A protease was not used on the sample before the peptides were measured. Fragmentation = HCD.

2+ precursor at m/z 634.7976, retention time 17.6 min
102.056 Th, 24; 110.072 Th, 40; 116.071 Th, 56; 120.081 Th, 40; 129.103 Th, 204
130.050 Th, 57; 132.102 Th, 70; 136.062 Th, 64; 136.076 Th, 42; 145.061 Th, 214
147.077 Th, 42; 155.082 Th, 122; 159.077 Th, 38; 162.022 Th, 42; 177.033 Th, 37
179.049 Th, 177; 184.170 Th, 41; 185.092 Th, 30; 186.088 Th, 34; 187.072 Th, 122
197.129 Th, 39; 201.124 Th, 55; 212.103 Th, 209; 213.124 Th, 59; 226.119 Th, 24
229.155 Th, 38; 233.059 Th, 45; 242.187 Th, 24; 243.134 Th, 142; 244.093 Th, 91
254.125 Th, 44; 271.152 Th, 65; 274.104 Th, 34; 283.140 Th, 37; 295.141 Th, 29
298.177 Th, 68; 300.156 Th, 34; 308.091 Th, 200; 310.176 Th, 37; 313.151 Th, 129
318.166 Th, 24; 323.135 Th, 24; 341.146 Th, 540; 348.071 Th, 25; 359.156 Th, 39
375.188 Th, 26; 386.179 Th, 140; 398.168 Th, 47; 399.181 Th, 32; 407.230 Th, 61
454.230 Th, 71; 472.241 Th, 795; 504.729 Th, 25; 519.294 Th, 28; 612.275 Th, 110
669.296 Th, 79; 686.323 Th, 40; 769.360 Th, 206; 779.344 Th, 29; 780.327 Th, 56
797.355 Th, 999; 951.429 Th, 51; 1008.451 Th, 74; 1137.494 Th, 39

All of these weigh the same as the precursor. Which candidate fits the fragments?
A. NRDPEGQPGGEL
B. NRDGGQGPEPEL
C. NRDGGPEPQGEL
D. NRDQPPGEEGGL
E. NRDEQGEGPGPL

Choose A, NRDPEGQPGGEL. Matched b and y ions stand at 14 for A, 7 for B, 9 for C, 5 for D and 5 for E.

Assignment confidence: 99%
Peaks accounted for:
m/z 102.056: imm. E
m/z 132.102: y1
m/z 155.082: internal PG
m/z 159.077: internal EG-CO
m/z 186.088: internal GQ
m/z 187.072: internal EG
m/z 212.103: internal PGG
m/z 226.119: internal QP
m/z 243.134: y2-H2O
m/z 244.093: internal GGE
m/z 254.125: b2-NH3
m/z 271.152: b2
m/z 283.140: internal GQP
m/z 300.156: y3-H2O
m/z 318.166: y3
m/z 341.146: internal PGGE
m/z 375.188: y4
m/z 386.179: b3
m/z 399.181: b7^2+
m/z 454.230: y5-H2O
m/z 472.241: y5
m/z 504.729: b10^2+
m/z 612.275: b5
m/z 669.296: b6
m/z 769.360: a7
m/z 779.344: b7-H2O
m/z 780.327: b7-NH3
m/z 797.355: b7
m/z 951.429: b9
m/z 1008.451: b10
m/z 1137.494: b11